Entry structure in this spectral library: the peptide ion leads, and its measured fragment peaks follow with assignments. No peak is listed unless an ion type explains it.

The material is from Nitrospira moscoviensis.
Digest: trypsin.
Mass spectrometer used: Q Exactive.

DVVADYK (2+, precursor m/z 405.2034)
72.081[39] "imm V"
84.081[6] "imm K-NH3"
88.039[3] "a1"
101.107[1] "imm K"
129.102[11] "y1-H2O"
130.085[5] "y1-NH3"
136.075[9] "imm Y"
143.117[2] "internal VA-CO"
147.112[14] "y1"
171.112[4] "internal VA"
187.106[100] "a2"
215.101[16] "b2"
286.138[14] "internal VAD"
292.163[3] "y2-H2O"
310.174[31] "y2"
425.201[6] "y3"
496.237[10] "y4"
595.305[11] "y5"
Posterior probability: 0.99

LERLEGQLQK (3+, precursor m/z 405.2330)
84.045[21] "imm E-H2O"
84.081[19] "imm K-NH3"
86.097[100] "imm L/I"
101.071[13] "imm Q"
102.055[7] "imm E"
129.102[25] "y1-H2O"
130.086[14] "y1-NH3"
147.112[17] "y1"
186.086[4] "internal GQ"
215.138[7] "a2"
242.149[5] "internal QL"
243.132[3] "b2"
257.159[7] "y2-H2O"
258.143[14] "y2-NH3"
275.168[3] "y2"
286.149[3] "internal ER"
371.236[5] "a3"
388.253[5] "y3"
399.233[9] "b3"
486.280[3] "y8++"
499.281[3] "y4-NH3"
512.314[2] "b4"
528.277[5] "internal ERLE"
541.796[3] "y9-H2O++"
542.294[6] "y9-NH3++"
550.804[14] "y9++"
556.306[2] "y5-NH3"
573.335[4] "y5"
641.354[3] "b5"
685.353[2] "y6-NH3"
698.383[3] "b6"
798.444[8] "y7-NH3"
826.437[11] "b7"
Posterior probability: 0.99